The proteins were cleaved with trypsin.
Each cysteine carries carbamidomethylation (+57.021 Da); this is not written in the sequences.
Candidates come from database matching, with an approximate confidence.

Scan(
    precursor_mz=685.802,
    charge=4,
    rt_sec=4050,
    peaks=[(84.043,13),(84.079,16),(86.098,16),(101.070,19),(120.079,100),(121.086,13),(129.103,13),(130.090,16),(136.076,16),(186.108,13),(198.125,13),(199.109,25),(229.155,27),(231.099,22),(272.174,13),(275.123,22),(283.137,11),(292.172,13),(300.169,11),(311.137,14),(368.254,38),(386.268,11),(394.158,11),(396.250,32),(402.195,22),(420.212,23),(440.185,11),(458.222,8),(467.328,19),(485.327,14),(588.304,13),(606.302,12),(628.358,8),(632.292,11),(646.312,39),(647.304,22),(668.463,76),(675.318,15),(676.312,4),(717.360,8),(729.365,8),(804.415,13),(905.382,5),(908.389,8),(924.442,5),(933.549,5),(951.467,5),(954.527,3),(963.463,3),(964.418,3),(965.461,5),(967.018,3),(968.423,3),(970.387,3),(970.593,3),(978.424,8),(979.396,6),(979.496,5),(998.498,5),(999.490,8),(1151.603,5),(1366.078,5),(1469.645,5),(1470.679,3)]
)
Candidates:
1. WLTEYFQQAEGDFFACTPEEGSK, 90%
Chemical formula: C124H170N28O41S
Calculated monoisotopic mass: 2739.1799 Da
Share of listed intensity explained: 43%
Bonds covered: 6 of 22
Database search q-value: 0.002
Residues whose order the peaks leave open: W1-L2, T3-Q7, Q8-F14, A15-T17, E20-K23
Assigned peaks: imm E-H2O = 84.043 | imm K-NH3 = 84.079 | imm L/I = 86.098 | imm Q = 101.070 | imm F = 120.079 | y1-H2O = 129.103 | y1-NH3 = 130.090 | imm Y = 136.076 | a2 = 272.174 | y5 2+ = 275.123 | b2 = 300.169 | internal-TEY = 394.158 | y4-H2O = 402.195 | y4 = 420.212 | internal-EYF = 440.185 | y6 = 646.312 | b5-H2O = 675.318 | b5-H2O M+1 = 676.312 | y7-H2O = 729.365 | b7 = 968.423 | y9 = 978.424